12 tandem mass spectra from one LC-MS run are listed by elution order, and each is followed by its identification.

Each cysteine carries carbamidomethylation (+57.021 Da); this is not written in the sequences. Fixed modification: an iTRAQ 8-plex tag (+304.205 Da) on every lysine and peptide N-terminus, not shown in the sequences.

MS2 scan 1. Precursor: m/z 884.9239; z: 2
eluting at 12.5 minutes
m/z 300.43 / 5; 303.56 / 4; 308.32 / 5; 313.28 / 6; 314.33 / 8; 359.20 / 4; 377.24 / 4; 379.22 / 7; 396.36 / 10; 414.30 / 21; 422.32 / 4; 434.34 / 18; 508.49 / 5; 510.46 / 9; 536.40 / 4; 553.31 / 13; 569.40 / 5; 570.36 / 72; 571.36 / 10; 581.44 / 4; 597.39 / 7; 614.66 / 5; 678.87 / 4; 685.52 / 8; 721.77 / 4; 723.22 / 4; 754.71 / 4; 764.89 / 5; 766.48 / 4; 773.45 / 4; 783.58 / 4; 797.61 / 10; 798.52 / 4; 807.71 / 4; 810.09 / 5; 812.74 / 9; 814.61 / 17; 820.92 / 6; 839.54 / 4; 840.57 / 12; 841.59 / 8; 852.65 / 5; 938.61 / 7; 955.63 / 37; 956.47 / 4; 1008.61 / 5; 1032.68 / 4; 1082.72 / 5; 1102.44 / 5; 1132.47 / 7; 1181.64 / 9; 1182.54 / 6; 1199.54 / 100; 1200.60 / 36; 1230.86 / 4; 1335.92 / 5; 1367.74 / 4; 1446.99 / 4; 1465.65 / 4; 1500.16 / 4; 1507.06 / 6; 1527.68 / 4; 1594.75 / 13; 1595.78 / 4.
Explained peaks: y5 = 570.36, y6 = 685.52, y7 = 814.61, b1 = 434.34, b2 = 597.39, b4 = 840.57, b5 = 955.63, b7 = 1199.54, b9 = 1367.74, b11 = 1594.75, y2-H2O = 313.28, y2-NH3 = 314.33, y5-NH3 = 553.31, y7-NH3 = 797.61, b5-NH3 = 938.61, b7-H2O = 1181.64, a2 = 569.40, y5 isotope = 571.36, y7-NH3 isotope = 798.52, b4 isotope = 841.59, b5 isotope = 956.47, b7 isotope = 1200.60, b11 isotope = 1595.78
Peptide call: EYNEDEDPAARR, probability 0.99
Intensity explained: 65% | Cleavages seen: 8 of 11 | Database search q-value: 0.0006 | Precursor neutral mass: 1767.833 Da | Order taken from the database: N3-E4, P8-A9, A10-R11

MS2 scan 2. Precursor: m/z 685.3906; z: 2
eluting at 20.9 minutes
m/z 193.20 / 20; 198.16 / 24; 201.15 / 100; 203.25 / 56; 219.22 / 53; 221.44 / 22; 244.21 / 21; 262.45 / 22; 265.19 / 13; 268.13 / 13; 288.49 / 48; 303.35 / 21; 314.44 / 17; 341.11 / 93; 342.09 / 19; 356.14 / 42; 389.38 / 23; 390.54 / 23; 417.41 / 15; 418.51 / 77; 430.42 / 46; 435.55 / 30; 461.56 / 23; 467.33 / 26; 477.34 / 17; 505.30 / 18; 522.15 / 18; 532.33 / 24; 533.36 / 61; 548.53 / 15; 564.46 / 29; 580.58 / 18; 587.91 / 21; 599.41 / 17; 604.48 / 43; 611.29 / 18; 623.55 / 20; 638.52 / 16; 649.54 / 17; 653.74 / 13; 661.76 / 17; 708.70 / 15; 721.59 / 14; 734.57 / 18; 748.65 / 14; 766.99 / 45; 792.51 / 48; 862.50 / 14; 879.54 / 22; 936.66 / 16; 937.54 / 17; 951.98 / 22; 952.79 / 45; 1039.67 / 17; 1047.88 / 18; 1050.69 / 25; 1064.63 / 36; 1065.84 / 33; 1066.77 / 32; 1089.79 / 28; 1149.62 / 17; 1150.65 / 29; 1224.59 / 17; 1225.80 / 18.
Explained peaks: y4 = 708.70, y6 = 952.79, b1 = 418.51, b2 = 533.36, b5 = 862.50, a2 = 505.30
Peptide call: LDEEAGK, probability 0.85; else another sequence or form, probability 0.15
Intensity explained: 13% | Cleavages seen: 4 of 6 | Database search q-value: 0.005 | Source protein: Similar to RIKEN cDNA 1810054G18 (Predicted), isoform CRA_a (Lin37, A6J9Y6) | Precursor neutral mass: 1368.767 Da | Order taken from the database: E4-A5, G6-K7

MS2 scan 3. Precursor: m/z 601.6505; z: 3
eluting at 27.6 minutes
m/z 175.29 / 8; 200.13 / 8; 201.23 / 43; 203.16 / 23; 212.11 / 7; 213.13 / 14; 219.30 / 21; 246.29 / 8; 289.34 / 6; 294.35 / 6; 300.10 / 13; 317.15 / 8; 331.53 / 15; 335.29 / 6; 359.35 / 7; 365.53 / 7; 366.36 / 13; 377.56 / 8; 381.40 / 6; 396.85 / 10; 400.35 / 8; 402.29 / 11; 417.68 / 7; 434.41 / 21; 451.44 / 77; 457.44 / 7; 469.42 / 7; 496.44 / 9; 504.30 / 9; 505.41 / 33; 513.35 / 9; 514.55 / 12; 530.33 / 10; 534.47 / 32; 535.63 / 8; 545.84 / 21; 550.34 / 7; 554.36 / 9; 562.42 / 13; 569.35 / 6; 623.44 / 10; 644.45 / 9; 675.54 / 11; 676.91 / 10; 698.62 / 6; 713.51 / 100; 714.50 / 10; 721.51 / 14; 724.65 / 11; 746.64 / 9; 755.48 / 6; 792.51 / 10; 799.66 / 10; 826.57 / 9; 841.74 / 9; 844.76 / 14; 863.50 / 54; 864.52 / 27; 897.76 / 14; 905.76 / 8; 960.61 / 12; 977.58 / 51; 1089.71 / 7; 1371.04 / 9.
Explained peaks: y1 = 451.44, y3 = 713.51, y4 = 826.57, b1 = 434.41, b2 = 505.41, b4 = 721.51, b5 = 792.51, b5^2 = 396.85, b6 = 863.50, b7 = 977.58, b8^2 = 545.84, b7-NH3 = 960.61, y3 isotope = 714.50, b6 isotope = 864.52
Peptide call: EASEAANIDM[Oxidation]K, probability 0.99
Intensity explained: 46% | Cleavages seen: 8 of 10 | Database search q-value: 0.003 | Source protein: Protein prune homolog 2 (Prune2, A0A8I5YBN8) | Precursor neutral mass: 1801.930 Da | Order taken from the database: S3-E4, D9-M10

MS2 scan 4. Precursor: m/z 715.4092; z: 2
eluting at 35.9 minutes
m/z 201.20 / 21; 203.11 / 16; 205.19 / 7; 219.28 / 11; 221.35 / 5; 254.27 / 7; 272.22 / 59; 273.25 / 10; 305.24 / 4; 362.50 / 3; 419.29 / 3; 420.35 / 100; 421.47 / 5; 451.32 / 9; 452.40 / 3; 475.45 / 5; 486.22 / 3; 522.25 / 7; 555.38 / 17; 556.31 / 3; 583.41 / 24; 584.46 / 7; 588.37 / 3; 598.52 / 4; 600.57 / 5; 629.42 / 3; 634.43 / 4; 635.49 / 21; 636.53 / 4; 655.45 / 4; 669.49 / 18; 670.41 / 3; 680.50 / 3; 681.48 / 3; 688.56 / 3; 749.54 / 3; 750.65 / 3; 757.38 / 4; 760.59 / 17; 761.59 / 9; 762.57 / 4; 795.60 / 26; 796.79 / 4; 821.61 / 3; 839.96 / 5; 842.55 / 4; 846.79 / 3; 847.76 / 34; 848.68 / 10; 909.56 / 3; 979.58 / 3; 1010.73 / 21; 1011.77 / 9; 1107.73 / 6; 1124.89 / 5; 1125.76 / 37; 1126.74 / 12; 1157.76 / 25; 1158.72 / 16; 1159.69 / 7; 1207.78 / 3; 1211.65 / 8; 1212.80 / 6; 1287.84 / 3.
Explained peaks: y1 = 451.32, y2 = 522.25, y3 = 635.49, y5 = 847.76, y6 = 1010.73, b1 = 420.35, b2 = 583.41, b3 = 680.50, b4 = 795.60, b6 = 979.58, a2 = 555.38, b1 isotope = 421.47, y1 isotope = 452.40, b2 isotope = 584.46, y3 isotope = 636.53, b4 isotope = 796.79, y5 isotope = 848.68, y6 isotope = 1011.77
Peptide call: DYPDLAK, probability 0.99
Intensity explained: 44% | Cleavages seen: 6 of 6 | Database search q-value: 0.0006 | Source protein: Sterol carrier protein 2 (Scp2, P11915) | Precursor neutral mass: 1428.804 Da | Order taken from the database: none

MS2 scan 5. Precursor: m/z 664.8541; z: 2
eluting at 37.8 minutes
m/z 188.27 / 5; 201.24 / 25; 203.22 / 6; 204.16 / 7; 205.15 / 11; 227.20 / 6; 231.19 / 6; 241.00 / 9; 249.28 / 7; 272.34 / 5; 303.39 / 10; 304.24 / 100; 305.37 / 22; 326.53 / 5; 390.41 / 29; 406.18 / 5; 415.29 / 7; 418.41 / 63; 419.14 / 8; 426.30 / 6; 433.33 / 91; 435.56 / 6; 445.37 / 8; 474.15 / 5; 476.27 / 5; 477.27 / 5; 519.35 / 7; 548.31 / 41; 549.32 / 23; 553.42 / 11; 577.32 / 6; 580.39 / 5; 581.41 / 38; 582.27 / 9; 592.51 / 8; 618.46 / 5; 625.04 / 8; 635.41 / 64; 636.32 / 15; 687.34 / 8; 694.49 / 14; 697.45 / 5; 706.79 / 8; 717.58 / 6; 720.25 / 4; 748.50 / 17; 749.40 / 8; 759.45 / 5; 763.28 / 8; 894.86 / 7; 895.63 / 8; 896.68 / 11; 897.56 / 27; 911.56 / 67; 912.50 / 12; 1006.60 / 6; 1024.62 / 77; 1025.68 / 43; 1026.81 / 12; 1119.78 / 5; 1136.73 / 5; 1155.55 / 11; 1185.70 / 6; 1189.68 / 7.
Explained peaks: y2 = 304.24, y3 = 433.33, y4 = 548.31, y5 = 635.41, y6 = 748.50, y7 = 911.56, b1 = 418.41, b2 = 581.41, b3 = 694.49, b5 = 896.68, y3-H2O = 415.29, b7-H2O = 1136.73, a1 = 390.41, a2 = 553.42, b2 isotope = 582.27, y5 isotope = 636.32, y6 isotope = 749.40, y7 isotope = 912.50
Peptide call: LYLSDEER, probability 0.99
Intensity explained: 55% | Cleavages seen: 6 of 7 | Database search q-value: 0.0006 | Source protein: Pleckstrin homology domain-containing family M member 1 (Plekhm1, Q5PQS0) | Precursor neutral mass: 1327.694 Da | Order taken from the database: E7-R8

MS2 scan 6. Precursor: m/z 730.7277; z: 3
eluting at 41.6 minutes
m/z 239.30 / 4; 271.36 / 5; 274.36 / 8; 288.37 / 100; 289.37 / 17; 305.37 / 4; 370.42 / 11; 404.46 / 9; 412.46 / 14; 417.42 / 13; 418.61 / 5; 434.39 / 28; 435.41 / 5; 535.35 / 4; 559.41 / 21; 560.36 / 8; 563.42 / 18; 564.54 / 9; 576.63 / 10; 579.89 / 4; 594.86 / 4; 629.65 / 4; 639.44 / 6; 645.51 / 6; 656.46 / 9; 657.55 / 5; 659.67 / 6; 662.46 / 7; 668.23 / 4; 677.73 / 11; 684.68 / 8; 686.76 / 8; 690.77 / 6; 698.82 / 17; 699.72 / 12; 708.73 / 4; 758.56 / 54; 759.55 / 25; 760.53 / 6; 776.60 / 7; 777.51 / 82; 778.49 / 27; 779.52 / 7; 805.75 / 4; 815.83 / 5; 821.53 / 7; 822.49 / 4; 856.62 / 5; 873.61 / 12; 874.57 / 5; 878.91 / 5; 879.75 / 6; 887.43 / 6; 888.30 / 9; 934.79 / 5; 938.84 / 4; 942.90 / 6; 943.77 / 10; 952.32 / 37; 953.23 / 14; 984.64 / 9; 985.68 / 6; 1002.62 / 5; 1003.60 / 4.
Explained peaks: y2 = 288.37, y3 = 417.42, y5 = 645.51, y6 = 758.56, y7 = 873.61, y8 = 1002.62, y9^2 = 579.89, b1 = 434.39, b2 = 563.42, b3 = 662.46, b4 = 777.51, b8^2 = 659.67, b13^2 = 952.32, y8-H2O = 984.64, a2 = 535.35, b1 isotope = 435.41, y6 isotope = 759.55, b4 isotope = 778.49, y7 isotope = 874.57, y8-H2O isotope = 985.68, y8 isotope = 1003.60
Peptide call: EEVDVRREDLVEEIR, probability 0.99
Intensity explained: 58% | Cleavages seen: 11 of 14 | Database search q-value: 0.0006 | Source protein: Histidine--tRNA ligase, cytoplasmic (Hars1, Q4QQV4) | Precursor neutral mass: 2189.161 Da | Order taken from the database: V5-R6, V11-E12, I14-R15

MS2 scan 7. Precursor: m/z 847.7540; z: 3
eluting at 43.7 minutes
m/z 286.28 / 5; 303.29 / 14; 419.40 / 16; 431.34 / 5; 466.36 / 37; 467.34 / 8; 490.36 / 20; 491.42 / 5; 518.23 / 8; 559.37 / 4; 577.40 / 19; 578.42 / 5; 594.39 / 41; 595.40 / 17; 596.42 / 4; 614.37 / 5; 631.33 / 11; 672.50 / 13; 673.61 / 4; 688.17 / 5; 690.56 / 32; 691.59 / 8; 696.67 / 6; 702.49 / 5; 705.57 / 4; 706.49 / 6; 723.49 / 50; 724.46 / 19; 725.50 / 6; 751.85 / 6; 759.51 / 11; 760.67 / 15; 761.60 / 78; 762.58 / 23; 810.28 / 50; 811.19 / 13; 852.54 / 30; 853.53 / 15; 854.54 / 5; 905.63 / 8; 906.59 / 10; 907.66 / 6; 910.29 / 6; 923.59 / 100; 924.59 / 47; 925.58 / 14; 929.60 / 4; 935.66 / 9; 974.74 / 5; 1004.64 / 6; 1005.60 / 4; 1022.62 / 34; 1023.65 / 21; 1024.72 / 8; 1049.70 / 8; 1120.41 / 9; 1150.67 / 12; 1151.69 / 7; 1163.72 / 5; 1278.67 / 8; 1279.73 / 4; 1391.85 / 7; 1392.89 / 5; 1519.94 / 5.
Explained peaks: y2 = 303.29, y3 = 466.36, y4 = 594.39, y5 = 723.49, y6 = 852.54, y7 = 923.59, y8 = 1022.62, y9 = 1150.67, b1 = 419.40, b2 = 490.36, b4 = 690.56, b5 = 761.60, b7 = 935.66, b8 = 1049.70, b9 = 1163.72, b10 = 1278.67, b11 = 1391.85, b11^2 = 696.67, b12 = 1519.94, b12^2 = 760.67, b13^2 = 810.28, b15^2 = 910.29, b18^2 = 1120.41, y2-NH3 = 286.28, y5-NH3 = 706.49, y7-H2O = 905.63, y7-NH3 = 906.59, y8-H2O = 1004.64, b3-H2O = 559.37, b4-H2O = 672.50, b3 or y4-NH3 = 577.40, y3 isotope = 467.34, b2 isotope = 491.42, y4 isotope = 595.40, b4-H2O isotope = 673.61, b4 isotope = 691.59, y5 isotope = 724.46, b5 isotope = 762.58, y6 isotope = 853.53, y7 isotope = 924.59, y8 isotope = 1023.65, y9 isotope = 1151.69, b10 isotope = 1279.73, b11 isotope = 1392.89
Peptide call: NASLASSNNDLQVAEEQYQR, probability 0.99
Intensity explained: 86% | Cleavages seen: 16 of 19 | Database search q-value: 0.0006 | Source protein: Golgin A3 (Golga3, D3ZLD5) | Precursor neutral mass: 2540.240 Da | Order taken from the database: S3-L4, Q19-R20

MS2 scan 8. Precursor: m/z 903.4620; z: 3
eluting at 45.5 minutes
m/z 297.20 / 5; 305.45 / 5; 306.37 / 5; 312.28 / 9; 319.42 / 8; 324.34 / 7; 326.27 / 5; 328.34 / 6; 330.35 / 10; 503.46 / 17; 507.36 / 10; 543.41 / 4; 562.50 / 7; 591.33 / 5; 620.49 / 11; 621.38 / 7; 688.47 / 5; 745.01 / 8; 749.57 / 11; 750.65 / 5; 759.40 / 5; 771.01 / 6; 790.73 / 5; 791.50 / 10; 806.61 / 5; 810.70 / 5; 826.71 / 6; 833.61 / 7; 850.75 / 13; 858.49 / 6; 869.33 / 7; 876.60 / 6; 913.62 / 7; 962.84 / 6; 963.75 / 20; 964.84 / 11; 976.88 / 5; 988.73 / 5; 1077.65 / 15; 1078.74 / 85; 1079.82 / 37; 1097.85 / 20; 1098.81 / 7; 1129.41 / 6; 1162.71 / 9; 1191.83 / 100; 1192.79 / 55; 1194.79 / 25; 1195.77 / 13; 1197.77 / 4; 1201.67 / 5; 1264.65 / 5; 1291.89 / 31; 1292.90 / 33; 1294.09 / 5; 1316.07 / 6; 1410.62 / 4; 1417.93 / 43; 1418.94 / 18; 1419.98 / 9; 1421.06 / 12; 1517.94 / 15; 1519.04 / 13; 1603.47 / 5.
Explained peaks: y4 = 503.46, y7 = 826.71, y8 = 913.62, y10 = 1097.85, y11 = 1194.79, y12 = 1291.89, y13 = 1421.06, y14 = 1517.94, b2 = 507.36, b3 = 620.49, b4 = 749.57, b5 = 850.75, b6 = 963.75, b7 = 1078.74, b8 = 1191.83, b10 = 1417.93, b12^2 = 806.61, b6 isotope = 964.84, b7 isotope = 1079.82, y10 isotope = 1098.81, b8 isotope = 1192.79, y11 isotope = 1195.77, b10 isotope = 1418.94, y14 isotope = 1519.04
Peptide call: SDIETLDIPEPPPSSGHESQLR, probability 0.99
Intensity explained: 68% | Cleavages seen: 14 of 21 | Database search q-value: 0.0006 | Source protein: Ubiquitin domain containing 2 (Ubtd2, F1LVF9) | Precursor neutral mass: 2707.364 Da | Order taken from the database: S1-D2, P13-S14, G16-E18, S19-R22

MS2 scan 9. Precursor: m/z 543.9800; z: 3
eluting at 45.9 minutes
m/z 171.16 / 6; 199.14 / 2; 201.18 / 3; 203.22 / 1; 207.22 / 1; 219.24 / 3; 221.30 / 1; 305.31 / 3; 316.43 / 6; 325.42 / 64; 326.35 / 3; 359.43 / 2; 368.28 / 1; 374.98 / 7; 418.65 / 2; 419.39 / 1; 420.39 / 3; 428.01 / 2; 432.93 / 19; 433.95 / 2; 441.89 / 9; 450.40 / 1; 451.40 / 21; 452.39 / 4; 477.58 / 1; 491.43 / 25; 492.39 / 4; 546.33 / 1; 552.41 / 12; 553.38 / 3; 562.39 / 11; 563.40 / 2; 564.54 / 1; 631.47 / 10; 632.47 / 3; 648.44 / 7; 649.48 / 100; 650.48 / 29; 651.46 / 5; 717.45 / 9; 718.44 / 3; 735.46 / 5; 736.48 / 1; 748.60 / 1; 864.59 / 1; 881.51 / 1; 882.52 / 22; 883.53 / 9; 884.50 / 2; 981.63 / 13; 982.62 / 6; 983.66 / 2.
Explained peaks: y1 = 451.40, y2 = 552.41, y3 = 649.48, y3^2 = 325.42, y4 = 748.60, y4^2 = 374.98, b1 = 420.39, b3 = 648.44, b4 = 735.46, b5 = 882.52, b5^2 = 441.89, b6 = 981.63, b6^2 = 491.43, y3-H2O = 631.47, b4-H2O = 717.45, b5-H2O^2 = 432.93, y1 isotope = 452.39, y2 isotope = 553.38, y3 isotope = 650.48, b4-H2O isotope = 718.44, b4 isotope = 736.48, b5 isotope = 883.53
Peptide call: DIDSFVPTK, probability 0.99
Intensity explained: 82% | Cleavages seen: 7 of 8 | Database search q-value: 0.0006 | Source protein: Dihydrolipoyllysine-residue acetyltransferase component of pyruvate dehydrogenase complex, mitochondrial (Dlat, P08461) | Precursor neutral mass: 1628.918 Da | Order taken from the database: I2-D3

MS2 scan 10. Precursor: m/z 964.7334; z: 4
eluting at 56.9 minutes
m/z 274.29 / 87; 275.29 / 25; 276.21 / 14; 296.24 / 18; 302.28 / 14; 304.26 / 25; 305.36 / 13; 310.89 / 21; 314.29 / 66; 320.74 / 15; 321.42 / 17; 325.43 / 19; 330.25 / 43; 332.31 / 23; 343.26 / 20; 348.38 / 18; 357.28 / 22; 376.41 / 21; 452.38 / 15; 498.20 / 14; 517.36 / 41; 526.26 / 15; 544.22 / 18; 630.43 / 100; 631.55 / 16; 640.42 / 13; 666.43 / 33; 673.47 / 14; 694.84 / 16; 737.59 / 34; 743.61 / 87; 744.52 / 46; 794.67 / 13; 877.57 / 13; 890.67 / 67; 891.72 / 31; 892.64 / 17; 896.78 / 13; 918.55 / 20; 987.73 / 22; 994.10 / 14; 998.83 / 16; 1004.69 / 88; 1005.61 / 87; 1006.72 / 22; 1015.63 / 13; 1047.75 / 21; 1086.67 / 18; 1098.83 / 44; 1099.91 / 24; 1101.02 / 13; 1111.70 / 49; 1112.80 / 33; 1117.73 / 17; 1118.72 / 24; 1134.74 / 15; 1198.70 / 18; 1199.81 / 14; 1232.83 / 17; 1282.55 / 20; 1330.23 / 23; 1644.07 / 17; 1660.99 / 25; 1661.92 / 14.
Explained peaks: y2 = 274.29, y4 = 517.36, y5 = 630.43, y6 = 743.61, y7 = 890.67, y8 = 1004.69, y9 = 1117.73, y10 = 1232.83, y14 = 1660.99, b1 = 452.38, b3 = 666.43, b4 = 737.59, b8 = 1111.70, b9 = 1198.70, b18^2 = 1098.83, b6-H2O = 877.57, y5 isotope = 631.55, y6 isotope = 744.52, y7 isotope = 891.72, b8 isotope = 1112.80, b9 isotope = 1199.81, y14 isotope = 1661.92
Peptide call: M[Oxidation]TIAGTTDSPTDVTHHPIPSEDDINFILNEVR, probability 0.99
Intensity explained: 50% | Cleavages seen: 14 of 31 | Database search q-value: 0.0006 | Source protein: Glycerol-3-phosphate dehydrogenase, mitochondrial (Gpd2, P35571) | Precursor neutral mass: 3854.904 Da | Order taken from the database: T2-I3, G5-D8, P10-I18, P19-D22, N29-E30, V31-R32

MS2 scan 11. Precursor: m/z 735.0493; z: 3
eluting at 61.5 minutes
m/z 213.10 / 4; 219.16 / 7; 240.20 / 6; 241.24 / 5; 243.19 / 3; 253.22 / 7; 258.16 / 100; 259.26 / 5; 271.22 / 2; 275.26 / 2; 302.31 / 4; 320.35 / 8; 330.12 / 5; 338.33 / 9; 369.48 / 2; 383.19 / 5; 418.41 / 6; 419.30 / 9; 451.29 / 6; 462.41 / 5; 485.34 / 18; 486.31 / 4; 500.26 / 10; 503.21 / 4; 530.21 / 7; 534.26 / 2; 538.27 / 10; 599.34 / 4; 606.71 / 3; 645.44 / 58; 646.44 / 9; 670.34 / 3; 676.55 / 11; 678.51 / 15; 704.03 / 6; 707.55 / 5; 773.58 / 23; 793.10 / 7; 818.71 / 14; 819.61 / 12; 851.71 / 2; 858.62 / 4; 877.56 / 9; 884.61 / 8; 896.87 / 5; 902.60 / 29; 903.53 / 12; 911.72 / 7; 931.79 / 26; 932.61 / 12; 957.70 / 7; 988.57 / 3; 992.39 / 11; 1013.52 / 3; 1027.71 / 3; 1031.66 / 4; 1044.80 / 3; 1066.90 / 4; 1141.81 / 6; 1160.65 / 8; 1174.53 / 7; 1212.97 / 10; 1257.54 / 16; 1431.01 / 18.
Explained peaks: y2 = 338.33, y3 = 485.34, y4 = 645.44, y5 = 773.58, y6 = 902.60, b1 = 418.41, b5 = 818.71, b6 = 931.79, b7 = 1044.80, b10 = 1431.01, y2-H2O = 320.35, y3 isotope = 486.31, y4 isotope = 646.44, y6 isotope = 903.53, b6 isotope = 932.61
Peptide call: LALTDILEQEQCFYR, probability 0.99
Intensity explained: 39% | Cleavages seen: 9 of 14 | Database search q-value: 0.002 | Source protein: Transcription initiation factor TFIID subunit 2 (Taf2, F1LNY6) | Precursor neutral mass: 2202.126 Da | Order taken from the database: A2-D5, E8-Q9, Y14-R15

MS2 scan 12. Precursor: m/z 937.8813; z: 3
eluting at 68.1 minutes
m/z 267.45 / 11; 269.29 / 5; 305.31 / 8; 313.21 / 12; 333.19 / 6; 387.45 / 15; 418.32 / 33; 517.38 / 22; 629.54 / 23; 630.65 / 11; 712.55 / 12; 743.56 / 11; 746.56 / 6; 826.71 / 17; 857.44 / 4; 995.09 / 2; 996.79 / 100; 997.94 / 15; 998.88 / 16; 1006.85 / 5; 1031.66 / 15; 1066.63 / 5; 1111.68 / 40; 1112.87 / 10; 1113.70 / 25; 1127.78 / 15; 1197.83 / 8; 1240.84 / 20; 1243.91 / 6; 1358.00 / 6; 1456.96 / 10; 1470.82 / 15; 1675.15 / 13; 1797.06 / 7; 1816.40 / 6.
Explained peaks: y3 = 387.45, y6 = 712.55, y8 = 826.71, y10 = 996.79, y11 = 1111.68, y22^2 = 1197.83, b1 = 418.32, b2 = 517.38, b4 = 743.56, b13 = 1816.40, b10-NH3 = 1456.96, y10 isotope = 997.94, y11 isotope = 1112.87
Peptide call: IVILPDYLEIARDGLGGLPDIVR, probability 0.90
Intensity explained: 56% | Cleavages seen: 8 of 22 | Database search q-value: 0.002 | Source protein: Ubiquitin carboxyl-terminal hydrolase (Usp5, A6ILL7) | Precursor neutral mass: 2810.622 Da | Order taken from the database: P5-R12, G14-L15, L18-D20, I21-R23

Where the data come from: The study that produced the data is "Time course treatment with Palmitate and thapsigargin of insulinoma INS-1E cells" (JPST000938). The analysed material came from Rattus rattus. Proteins digested, iTRAQ 8-plex labelled, pooled, fractionated by liquid chromatography (fractions each run separately), analysed by LC-MS/MS on LTQ Orbitrap Velos. Sample conditions: material: INS-1E insulinoma cells; strain: INS-1E. The protease used was trypsin. The instrument in this experiment was LTQ Orbitrap Velos; ions were fragmented by CID. Low-resolution MS/MS; allow 0.5 m/z on fragment masses.